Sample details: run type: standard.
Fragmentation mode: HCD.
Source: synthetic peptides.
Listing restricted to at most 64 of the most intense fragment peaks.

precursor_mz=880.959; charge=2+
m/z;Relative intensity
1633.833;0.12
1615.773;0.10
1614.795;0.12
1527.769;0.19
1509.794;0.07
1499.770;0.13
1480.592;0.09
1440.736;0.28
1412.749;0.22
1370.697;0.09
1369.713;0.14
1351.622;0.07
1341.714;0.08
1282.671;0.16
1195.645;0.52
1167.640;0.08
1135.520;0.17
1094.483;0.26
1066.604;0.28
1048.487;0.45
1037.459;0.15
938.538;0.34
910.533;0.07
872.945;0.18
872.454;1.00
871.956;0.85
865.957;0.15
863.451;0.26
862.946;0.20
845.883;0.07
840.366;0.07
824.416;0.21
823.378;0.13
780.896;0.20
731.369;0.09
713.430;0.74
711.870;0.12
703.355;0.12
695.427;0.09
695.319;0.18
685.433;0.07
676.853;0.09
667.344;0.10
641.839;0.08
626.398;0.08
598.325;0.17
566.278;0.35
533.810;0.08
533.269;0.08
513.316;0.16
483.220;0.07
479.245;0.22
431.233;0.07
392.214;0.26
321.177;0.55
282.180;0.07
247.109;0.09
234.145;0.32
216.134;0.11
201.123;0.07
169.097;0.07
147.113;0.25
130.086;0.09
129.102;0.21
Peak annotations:
147.113,y1
234.145,y2
321.177,y3
392.214,y4
479.245,y5
566.278,y6
695.319,y7
823.378,y8
1048.487,y10
1135.520,y11
731.369,y14^2
780.896,y15^2
824.416,y16^2
201.123,b2
513.316,b5
626.398,b6
713.430,b7
938.538,b9
1066.604,b10
533.810,b10^2
1195.645,b11
598.325,b11^2
1282.671,b12
641.839,b12^2
1369.713,b13
1440.736,b14
1527.769,b15
1614.795,b16
129.102,y1-18
130.086,y1-17
216.134,y2-18
282.180,b3-18
695.427,b7-18
711.870,b14-18^2
685.433,a7
1167.640,a11
1341.714,a13
1412.749,a14
1499.770,a15
871.956,precursor-18^2
872.454,precursor-17^2
483.220,internal PQQE
Leading candidate: ISVGRLSPQQESSASSK
Confidence: 99%
Alternative assignments: none close
Chemical formula: C72H125N23O28
Calculated monoisotopic mass: 1759.9064 Da
Cleavages seen: 14 of 16
Residues whose order the peaks leave open: G4-R5, P8-Q9